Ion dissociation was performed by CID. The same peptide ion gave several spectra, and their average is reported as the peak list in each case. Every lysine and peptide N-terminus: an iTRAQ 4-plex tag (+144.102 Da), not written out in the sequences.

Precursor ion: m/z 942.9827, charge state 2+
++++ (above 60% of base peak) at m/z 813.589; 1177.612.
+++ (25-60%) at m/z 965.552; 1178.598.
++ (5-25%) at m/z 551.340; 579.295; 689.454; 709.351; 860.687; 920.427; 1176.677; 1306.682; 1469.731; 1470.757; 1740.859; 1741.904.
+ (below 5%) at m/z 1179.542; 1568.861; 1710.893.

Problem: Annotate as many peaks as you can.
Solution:
m/z 689.454: y4
m/z 965.552: y6
m/z 1177.612: y8
m/z 1306.682: y9
m/z 1469.731: y10
m/z 1568.861: y11
m/z 579.295: b4
m/z 920.427: b7
m/z 1710.893: b12
m/z 1178.598: y8 isotope
m/z 1470.757: y10 isotope

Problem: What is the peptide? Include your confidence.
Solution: DGVYEPDFEKLER
Confidence: confident, 99%

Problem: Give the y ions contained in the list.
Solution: y4, y6, y8, y9, y10 and y11.

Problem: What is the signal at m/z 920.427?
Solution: The peak at m/z 920.427 is assigned to b7, which represents the first 7 residues (DGVYEPD), charge 1+.

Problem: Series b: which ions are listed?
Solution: b4, b7 and b12.